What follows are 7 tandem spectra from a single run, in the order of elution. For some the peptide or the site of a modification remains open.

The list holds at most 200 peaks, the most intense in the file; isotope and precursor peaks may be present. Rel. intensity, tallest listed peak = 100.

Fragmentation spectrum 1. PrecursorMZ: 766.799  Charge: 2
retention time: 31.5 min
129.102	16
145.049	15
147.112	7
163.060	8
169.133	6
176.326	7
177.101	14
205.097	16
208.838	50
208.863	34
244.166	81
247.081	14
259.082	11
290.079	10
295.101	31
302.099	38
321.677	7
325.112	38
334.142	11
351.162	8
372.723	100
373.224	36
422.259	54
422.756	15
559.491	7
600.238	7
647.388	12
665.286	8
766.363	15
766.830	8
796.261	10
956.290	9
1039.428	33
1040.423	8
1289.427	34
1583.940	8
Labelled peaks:
| m/z | ion |
|---|---|
| 147.112 | y1 +K |
| 244.166 | y2 +P |
| 1039.428 | y9 |
| 600.238 | y10²⁺ +C[Carbamidomethyl] |
| 205.097 | b2 +GF |
| 334.142 | b3 +E |
| 1289.427 | b11 |
| 129.102 | y1-H2O |
| 177.101 | a2 |
| 1040.423 | y9 iso1 |
Sequence: GFEC[Carbamidomethyl]PDC[Carbamidomethyl]GNHDPK (fairly confident)

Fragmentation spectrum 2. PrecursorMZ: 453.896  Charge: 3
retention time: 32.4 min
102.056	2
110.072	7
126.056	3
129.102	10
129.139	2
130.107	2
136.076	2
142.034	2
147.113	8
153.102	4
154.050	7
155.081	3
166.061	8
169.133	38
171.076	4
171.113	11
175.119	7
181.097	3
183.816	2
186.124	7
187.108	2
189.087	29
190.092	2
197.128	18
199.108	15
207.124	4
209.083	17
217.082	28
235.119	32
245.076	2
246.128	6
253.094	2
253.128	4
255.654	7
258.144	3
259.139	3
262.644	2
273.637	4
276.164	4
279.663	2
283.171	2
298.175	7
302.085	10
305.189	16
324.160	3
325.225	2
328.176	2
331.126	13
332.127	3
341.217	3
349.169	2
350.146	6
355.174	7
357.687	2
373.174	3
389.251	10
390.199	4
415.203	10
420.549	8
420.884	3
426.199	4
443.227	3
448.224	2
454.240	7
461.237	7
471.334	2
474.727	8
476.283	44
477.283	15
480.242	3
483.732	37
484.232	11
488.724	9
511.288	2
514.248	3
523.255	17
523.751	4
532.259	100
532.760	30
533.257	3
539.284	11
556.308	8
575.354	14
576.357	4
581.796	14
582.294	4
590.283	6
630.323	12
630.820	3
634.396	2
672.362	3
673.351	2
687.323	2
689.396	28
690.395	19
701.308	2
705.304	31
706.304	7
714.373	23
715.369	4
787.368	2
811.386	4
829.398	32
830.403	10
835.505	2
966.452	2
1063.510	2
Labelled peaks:
| m/z | ion |
|---|---|
| 147.113 | y1 +K |
| 390.199 | y3 +NE |
| 461.237 | y4 +A |
| 590.283 | y5 +E |
| 705.304 | y6 +D |
| 443.227 | b4 |
| 556.308 | b5 +I |
| 129.102 | y1-H2O |
| 258.144 | y2-H2O |
| 373.174 | y3-NH3 |
| 426.199 | b4-NH3 |
| 539.284 | b5-NH3 |
| 448.224 | p-NH3³⁺ |
| 102.056 | immonium E |
| 130.107 | y1-H2O iso1 |
| 706.304 | y6 iso1 |
Sequence: QAKDIVDEANEK (fairly confident)

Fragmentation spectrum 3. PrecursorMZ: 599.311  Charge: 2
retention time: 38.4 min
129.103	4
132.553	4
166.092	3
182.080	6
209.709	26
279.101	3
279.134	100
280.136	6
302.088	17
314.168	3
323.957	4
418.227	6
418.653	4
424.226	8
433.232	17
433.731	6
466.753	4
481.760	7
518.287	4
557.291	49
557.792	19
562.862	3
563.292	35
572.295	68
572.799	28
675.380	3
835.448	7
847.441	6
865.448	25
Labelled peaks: -
Sequence: not identified

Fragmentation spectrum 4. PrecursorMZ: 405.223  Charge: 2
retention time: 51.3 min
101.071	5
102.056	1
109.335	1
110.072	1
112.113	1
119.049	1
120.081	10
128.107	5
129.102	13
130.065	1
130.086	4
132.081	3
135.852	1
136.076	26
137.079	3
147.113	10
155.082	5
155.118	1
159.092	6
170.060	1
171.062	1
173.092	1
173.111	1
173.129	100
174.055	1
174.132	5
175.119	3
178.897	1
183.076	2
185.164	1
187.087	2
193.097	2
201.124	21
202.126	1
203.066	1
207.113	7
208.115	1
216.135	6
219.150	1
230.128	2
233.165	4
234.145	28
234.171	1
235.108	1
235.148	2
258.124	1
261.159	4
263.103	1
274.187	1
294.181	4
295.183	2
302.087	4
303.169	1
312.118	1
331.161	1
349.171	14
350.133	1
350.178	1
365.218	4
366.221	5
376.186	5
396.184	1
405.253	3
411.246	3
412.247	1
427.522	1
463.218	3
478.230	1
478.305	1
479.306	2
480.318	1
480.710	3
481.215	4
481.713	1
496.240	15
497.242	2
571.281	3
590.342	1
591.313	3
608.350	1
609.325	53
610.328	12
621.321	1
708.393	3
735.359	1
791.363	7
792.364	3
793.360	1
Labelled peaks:
| m/z | ion |
|---|---|
| 147.113 | y1 +K |
| 294.181 | y2 +F |
| 609.325 | y5 +SEV |
| 708.393 | y6 +V |
| 201.124 | b2 +TV |
| 129.102 | y1-H2O |
| 130.086 | y1-NH3 |
| 591.313 | y5-H2O |
| 173.129 | a2 |
| 376.186 | internal EVF |
| 463.218 | internal SEVF |
| 102.056 | immonium E |
| 120.081 | immonium F |
| 174.132 | a2 iso1 |
| 202.126 | b2 iso1 |
| 610.328 | y5 iso1 |
Sequence: TVSEVFK (tentative)

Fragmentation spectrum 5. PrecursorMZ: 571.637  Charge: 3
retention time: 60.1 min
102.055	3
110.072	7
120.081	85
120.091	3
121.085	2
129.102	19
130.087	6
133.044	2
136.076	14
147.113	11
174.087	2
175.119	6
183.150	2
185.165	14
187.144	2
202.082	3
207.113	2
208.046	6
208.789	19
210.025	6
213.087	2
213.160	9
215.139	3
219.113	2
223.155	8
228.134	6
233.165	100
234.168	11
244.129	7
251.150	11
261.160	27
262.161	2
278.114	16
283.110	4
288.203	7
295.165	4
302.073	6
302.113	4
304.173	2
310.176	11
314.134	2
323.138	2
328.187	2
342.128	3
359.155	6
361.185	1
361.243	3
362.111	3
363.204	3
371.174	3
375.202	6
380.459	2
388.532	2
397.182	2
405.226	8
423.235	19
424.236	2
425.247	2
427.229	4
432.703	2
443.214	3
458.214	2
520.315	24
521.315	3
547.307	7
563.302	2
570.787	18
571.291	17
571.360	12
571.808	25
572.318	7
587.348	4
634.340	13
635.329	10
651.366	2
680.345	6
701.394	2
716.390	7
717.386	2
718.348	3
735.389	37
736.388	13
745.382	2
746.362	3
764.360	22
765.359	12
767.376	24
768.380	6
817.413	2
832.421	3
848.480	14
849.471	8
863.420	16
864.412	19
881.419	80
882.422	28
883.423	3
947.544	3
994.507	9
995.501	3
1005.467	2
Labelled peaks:
| m/z | ion |
|---|---|
| 147.113 | y1 +K |
| 187.144 | y3²⁺ +LL |
| 520.315 | y4 +M[Oxidation] |
| 864.412 | y7 +NDD |
| 213.160 | b2 +IV |
| 425.247 | b7²⁺ |
| 129.102 | y1-H2O |
| 130.087 | y1-NH3 |
| 718.348 | b12-H2O²⁺ |
| 185.165 | a2 |
| 102.055 | immonium E |
| 110.072 | immonium H |
| 521.315 | y4 iso1 |
Sequence: IVTERIHNDDM[Oxidation]LLK (tentative)

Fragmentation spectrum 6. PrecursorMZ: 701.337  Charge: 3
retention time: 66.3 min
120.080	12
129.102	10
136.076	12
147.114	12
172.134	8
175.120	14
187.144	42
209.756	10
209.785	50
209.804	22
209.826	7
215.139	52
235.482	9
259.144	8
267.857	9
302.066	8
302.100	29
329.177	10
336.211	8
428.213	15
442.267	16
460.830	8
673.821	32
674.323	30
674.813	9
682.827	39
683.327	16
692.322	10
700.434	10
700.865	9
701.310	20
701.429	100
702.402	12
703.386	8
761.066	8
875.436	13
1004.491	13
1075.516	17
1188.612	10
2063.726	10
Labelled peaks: -
Sequence: no peptide assigned

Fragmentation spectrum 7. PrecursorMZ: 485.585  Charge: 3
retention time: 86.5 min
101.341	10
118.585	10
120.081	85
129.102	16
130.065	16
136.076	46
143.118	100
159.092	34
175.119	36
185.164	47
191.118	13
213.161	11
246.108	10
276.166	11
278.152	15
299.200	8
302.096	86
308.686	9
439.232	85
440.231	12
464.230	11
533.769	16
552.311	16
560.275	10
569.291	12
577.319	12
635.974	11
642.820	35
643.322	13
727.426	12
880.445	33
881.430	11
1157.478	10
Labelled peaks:
| m/z | ion |
|---|---|
| 175.119 | y1 +R |
| 880.445 | y7 |
| 533.769 | y8²⁺ +W |
| 569.291 | y9²⁺ +A |
| 642.820 | y10²⁺ +F |
| 560.275 | y9-H2O²⁺ |
| 143.118 | a2 |
| 302.096 | internal GED |
| 120.081 | immonium F |
| 136.076 | immonium Y |
| 159.092 | immonium W |
| 643.322 | y10²⁺ iso1 |
Sequence: GIFAWGEDKYLR (fairly confident)

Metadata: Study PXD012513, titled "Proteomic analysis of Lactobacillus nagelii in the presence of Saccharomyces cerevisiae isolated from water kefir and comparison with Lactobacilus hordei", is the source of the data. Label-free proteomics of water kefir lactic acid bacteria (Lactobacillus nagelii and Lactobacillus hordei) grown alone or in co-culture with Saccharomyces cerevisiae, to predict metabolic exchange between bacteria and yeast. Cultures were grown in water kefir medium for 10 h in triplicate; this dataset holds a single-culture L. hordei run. The sample: organism: Liquorilactobacillus hordei; strain: TMW 1.1822; material: whole culture cells; treatment: none (single culture); time: 10 hour; medium: water kefir medium. The protein sample was treated with trypsin for digestion. The measurements used Q Exactive HF as the mass spectrometer and HCD for fragmentation.